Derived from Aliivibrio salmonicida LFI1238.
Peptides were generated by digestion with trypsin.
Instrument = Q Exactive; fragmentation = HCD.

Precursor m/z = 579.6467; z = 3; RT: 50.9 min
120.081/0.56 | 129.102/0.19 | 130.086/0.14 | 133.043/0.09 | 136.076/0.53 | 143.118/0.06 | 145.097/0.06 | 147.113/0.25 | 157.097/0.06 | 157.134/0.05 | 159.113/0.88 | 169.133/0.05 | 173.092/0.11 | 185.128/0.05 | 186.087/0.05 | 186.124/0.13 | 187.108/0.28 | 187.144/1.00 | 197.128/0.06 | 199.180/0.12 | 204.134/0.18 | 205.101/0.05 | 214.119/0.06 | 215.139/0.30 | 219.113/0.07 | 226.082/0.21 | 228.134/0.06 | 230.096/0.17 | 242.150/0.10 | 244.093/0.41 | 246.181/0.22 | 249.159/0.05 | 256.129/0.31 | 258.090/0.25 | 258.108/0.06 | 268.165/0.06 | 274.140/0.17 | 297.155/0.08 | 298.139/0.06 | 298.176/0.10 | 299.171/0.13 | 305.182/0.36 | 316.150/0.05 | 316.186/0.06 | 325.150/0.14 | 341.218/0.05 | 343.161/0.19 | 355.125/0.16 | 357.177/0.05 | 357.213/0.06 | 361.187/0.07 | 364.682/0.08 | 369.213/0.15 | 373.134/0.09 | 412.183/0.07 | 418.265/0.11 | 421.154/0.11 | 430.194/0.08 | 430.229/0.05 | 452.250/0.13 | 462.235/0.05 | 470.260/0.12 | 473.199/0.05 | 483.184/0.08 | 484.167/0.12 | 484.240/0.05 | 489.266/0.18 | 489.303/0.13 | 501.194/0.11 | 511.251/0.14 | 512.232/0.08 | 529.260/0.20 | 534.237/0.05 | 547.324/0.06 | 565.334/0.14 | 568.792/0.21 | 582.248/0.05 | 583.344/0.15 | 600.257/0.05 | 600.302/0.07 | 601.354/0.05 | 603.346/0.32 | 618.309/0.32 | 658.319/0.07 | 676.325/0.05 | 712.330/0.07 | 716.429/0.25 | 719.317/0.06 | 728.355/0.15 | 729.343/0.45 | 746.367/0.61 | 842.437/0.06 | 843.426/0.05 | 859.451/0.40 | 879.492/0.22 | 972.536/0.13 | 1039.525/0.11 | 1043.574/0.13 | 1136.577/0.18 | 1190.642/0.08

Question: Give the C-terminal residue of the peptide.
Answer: K, that is, lysine.

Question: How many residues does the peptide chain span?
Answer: It contains 16 residues.

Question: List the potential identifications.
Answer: TLTATLPC(+57.02)YLNALTGK [firm]

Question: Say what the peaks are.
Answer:
ion	m/z
y1-H2O	129.102
y1-NH3	130.086
imm(C(cam))	133.043
imm(Y)	136.076
y1	147.113
y2-H2O	186.124
y2-NH3	187.108
a2	187.144
b2-H2O	197.128
y2	204.134
b2	215.139
internal TAT-H2O	256.129
internal TAT	274.140
b3-H2O	298.176
internal LNA	299.171
y3	305.182
b3	316.186
b4-H2O	369.213
y4	418.265
internal PC(+57.02)Y	421.154
internal YLNA	462.235
b5-H2O	470.260
y5	489.303
internal LPC(+57.02)Y	534.237
y10++	568.792
b6-H2O	583.344
b6	601.354
y6	603.346
y7	716.429
internal PC(+57.02)YLNA	719.317
y8	879.492
y9	1039.525
y10	1136.577

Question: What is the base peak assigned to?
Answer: That peak, m/z 187.144, is a2: the first 2 residues (TL), charge 1+, minus CO.

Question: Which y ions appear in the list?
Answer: y1, y2, y3, y4, y5, y6, y7, y8, y9 and y10.

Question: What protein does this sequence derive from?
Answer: Protein translocase subunit SecA (secA, B6ELG8), residues 109 to 124.

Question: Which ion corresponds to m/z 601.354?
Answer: That's b6 at m/z 601.354, in other words the first 6 residues (TLTATL), charge 1+.